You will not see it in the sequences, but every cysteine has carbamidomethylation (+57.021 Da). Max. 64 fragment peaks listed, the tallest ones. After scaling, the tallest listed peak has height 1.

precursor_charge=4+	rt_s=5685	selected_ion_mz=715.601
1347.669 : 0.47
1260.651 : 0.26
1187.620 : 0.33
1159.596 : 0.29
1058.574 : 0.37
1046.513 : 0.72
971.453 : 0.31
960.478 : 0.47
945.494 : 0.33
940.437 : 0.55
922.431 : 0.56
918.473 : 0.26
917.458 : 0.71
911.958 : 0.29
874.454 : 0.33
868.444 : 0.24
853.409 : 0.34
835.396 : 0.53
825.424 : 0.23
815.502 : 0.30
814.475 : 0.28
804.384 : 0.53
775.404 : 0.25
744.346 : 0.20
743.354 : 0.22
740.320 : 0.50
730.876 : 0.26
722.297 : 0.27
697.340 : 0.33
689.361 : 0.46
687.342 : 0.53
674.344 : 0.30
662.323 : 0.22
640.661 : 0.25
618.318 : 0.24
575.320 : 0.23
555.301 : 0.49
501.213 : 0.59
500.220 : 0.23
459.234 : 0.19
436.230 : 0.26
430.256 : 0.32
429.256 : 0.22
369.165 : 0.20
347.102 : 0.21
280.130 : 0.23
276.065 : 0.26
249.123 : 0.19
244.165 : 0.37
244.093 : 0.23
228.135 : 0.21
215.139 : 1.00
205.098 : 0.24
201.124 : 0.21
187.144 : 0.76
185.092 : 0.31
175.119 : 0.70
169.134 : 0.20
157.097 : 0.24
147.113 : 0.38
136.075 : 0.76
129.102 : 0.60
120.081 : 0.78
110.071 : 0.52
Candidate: VVSHDDSLSPSSSTLSTLELDAAEKDR
Confidence in the match: 99%
Matched intensity: 51% | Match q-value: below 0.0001 | Species: Mus musculus | Residues the ladder does not order: V1-S7, S12-T14, A23-D26
Assignments:
m/z 175.12: y1
m/z 618.32: y5
m/z 689.36: y6
m/z 804.38: y7
m/z 917.46: y8
m/z 459.23: y8++
m/z 1046.51: y9
m/z 1159.60: y10
m/z 1260.65: y11
m/z 1347.67: y12
m/z 674.34: y12++
m/z 730.88: y13++
m/z 868.44: y16++
m/z 911.96: y17++
m/z 960.48: y18++
m/z 640.66: y18+++
m/z 740.32: b7
m/z 853.41: b8
m/z 940.44: b9
m/z 722.30: b7-H2O
m/z 835.40: b8-H2O
m/z 922.43: b9-H2O
m/z 157.10: SP-CO internal
m/z 185.09: SP internal
m/z 187.14: TL-CO internal
m/z 201.12: SL internal
m/z 215.14: TL internal
m/z 110.07: imm H

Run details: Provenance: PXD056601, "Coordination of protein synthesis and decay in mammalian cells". Sample from Mus musculus. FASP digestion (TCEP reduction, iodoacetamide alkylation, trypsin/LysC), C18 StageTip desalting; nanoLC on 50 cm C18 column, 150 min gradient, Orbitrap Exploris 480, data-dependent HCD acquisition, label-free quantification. Cleavage enzyme: trypsin. Mass spectrometer: Orbitrap Exploris 480. Fragmentation method: HCD.